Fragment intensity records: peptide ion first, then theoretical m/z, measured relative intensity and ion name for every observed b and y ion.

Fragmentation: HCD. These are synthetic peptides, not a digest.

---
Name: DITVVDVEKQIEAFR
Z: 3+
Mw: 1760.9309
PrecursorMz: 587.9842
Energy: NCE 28
peak_list:
- [229.118, 31, "b2"]
- [330.166, 7, "b3"]
- [393.224, 4, "y3"]
- [429.234, 4, "b4"]
- [522.267, 4, "y4"]
- [560.311, 11, "y9(2+)"]
- [617.825, 16, "y10(2+)"]
- [667.359, 36, "y11(2+)"]
- [716.893, 20, "y12(2+)"]
- [767.417, 100, "y13(2+)"]

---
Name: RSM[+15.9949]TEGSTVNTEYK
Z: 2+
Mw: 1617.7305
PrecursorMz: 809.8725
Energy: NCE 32
peak_list:
- [147.113, 38, "y1"]
- [310.176, 100, "y2"]
- [540.266, 17, "y4"]
- [590.767, 17, "b11(2+)"]
- [654.309, 10, "y5"]
- [866.367, 18, "b8"]
- [965.436, 40, "b9"]
- [998.479, 11, "y9"]
- [1079.479, 23, "b10"]
- [1180.526, 12, "b11"]
- [1309.569, 56, "b12"]

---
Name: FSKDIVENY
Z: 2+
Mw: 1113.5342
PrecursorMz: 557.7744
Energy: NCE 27
peak_list:
- [182.081, 100, "y1"]
- [235.108, 13, "b2"]
- [296.124, 72, "y2"]
- [345.695, 3, "b6(2+)"]
- [363.203, 7, "b3"]
- [410.216, 15, "b7(2+)"]
- [425.167, 16, "y3"]
- [467.237, 18, "b8(2+)"]
- [478.230, 24, "b4"]
- [524.235, 7, "y4"]
- [591.314, 55, "b5"]
- [637.319, 1, "y5"]
- [690.382, 83, "b6"]
- [819.425, 67, "b7"]
- [880.441, 17, "y7"]
- [933.468, 52, "b8"]
- [967.473, 14, "y8"]

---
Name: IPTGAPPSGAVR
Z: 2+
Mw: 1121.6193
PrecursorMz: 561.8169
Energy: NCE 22
peak_list:
- [175.119, 1, "y1"]
- [211.144, 10, "b2"]
- [312.192, 6, "b3"]
- [342.195, 16, "y7(2+)"]
- [369.213, 3, "b4"]
- [377.714, 1, "y8(2+)"]
- [402.246, 1, "y4"]
- [440.250, 42, "b5"]
- [456.749, 6, "y10(2+)"]
- [489.278, 1, "y5"]
- [505.275, 100, "y11(2+)"]
- [537.303, 2, "b6"]
- [586.331, 3, "y6"]
- [683.383, 69, "y7"]
- [754.421, 4, "y8"]
- [811.442, 11, "y9"]
- [912.490, 19, "y10"]
- [948.515, 1, "b11"]
- [1009.543, 3, "y11"]

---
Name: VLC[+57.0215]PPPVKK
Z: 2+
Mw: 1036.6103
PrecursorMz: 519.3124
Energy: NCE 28
peak_list:
- [147.113, 5, "y1"]
- [213.160, 19, "b2"]
- [275.208, 2, "y2"]
- [284.694, 2, "y5(2+)"]
- [333.221, 5, "y6(2+)"]
- [373.190, 26, "b3"]
- [413.236, 60, "y7(2+)"]
- [469.778, 6, "y8(2+)"]
- [471.329, 4, "y4"]
- [568.382, 17, "y5"]
- [665.434, 100, "y6"]
- [763.417, 1, "b7"]
- [825.465, 36, "y7"]
- [938.549, 2, "y8"]

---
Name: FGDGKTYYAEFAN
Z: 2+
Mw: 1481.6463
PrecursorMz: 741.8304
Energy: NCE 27
peak_list:
- [133.061, 97, "y1"]
- [204.098, 93, "y2"]
- [205.097, 14, "b2"]
- [320.124, 10, "b3"]
- [351.166, 38, "y3"]
- [377.146, 4, "b4"]
- [466.711, 4, "b8(2+)"]
- [480.209, 9, "y4"]
- [502.230, 16, "b9(2+)"]
- [505.241, 15, "b5"]
- [551.246, 7, "y5"]
- [566.751, 73, "b10(2+)"]
- [606.288, 9, "b6"]
- [640.285, 26, "b11(2+)"]
- [668.296, 2, "y12(2+)"]
- [675.804, 5, "b12(2+)"]
- [714.309, 4, "y6"]
- [769.352, 14, "b7"]
- [877.373, 1, "y7"]
- [932.415, 24, "b8"]
- [1003.452, 31, "b9"]
- [1106.515, 1, "y9"]
- [1132.495, 100, "b10"]
- [1163.537, 2, "y10"]
- [1279.563, 32, "b11"]
- [1335.585, 2, "y12"]
- [1350.600, 14, "b12"]